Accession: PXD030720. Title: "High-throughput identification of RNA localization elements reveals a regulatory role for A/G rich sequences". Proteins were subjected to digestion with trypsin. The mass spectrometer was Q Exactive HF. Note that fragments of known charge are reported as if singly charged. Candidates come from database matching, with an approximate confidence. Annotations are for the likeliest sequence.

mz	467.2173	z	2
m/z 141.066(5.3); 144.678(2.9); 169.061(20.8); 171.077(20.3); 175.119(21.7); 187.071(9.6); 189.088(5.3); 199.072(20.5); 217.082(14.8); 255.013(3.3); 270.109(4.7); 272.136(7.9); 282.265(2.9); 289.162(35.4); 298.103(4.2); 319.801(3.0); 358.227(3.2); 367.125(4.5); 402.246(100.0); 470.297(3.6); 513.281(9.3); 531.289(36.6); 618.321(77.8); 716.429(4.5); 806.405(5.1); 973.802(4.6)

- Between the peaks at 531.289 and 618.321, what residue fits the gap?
  The gap amounts to 87.032; the matching residue is serine (S) at residue mass 87.032.

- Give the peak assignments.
  y1: 175.119
y2: 289.162
y3: 402.246
y4: 531.289
y5: 618.321
b2: 187.071
y2-NH3: 272.136
y4-H2O: 513.281
b2-H2O: 169.061
b3-H2O: 298.103
int ES-CO: 189.088
int ES-H2O: 199.072
int ES: 217.082

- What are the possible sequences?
  #1 EGESELNR	secure, 99%

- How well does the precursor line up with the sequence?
  m/z (calc) = 467.2172; error = +0.1 ppm.